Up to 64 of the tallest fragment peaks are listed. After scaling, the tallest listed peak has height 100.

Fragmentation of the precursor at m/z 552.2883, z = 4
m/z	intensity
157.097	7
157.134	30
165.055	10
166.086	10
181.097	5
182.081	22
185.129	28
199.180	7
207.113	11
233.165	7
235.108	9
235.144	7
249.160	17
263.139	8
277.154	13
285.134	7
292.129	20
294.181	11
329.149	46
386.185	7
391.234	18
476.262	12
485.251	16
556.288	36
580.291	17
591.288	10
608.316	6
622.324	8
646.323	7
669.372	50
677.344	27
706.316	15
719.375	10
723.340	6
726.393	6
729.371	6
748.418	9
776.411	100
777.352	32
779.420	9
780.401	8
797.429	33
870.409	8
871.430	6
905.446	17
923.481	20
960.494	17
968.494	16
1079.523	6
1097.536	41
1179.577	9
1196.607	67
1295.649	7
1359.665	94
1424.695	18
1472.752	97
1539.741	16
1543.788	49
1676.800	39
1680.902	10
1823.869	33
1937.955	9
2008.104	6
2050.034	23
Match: GVILFHETLYQKADDGRPF [99%]
Chemical formula: C102H152N26O29
Bond coverage: 12 of 18
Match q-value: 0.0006
From protein: Fructose-bisphosphate aldolase A (ALDOA, P04075)
Location: 76-94
Order not fixed by the main ion series: G1-V2, E7-Q11, G16-R17
Explained peaks: 1676.800 (y14), 1823.869 (y15), 777.352 (y7), 2050.034 (y17), 905.446 (y8), 1539.741 (y13), 706.316 (y6), 476.262 (y4), 591.288 (y5), 166.086 (y1), 263.139 (y2), 157.097 (b2), 646.323 (y16³⁺)
Likely also present: LALYVENQFREFK (3+), giving 185.129 (b2), 294.181 (y2), 726.393 (y5), 968.494 (y7), 1097.536 (y8), 1196.607 (y9), 1359.665 (y10), 1472.752 (y11), 1543.788 (y12)

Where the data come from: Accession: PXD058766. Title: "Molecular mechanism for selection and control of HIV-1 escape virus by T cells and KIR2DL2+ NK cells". The study's record names Homo sapiens and Human immunodeficiency virus 1. Sample details: strain: CD4.221-C*12:02; material: B lymphoblastoid cells; treatment: HIV-1 NL4-3 PolV472A infection; genotype: virus Pol V472A mutant; time: 3 days post infection; extract: HLA class I peptides (W6/32 immunoprecipitation); fraction: even fraction pool. No digest: the peptides were measured without adding a protease. Tandem mass spectra were obtained on Q Exactive HF.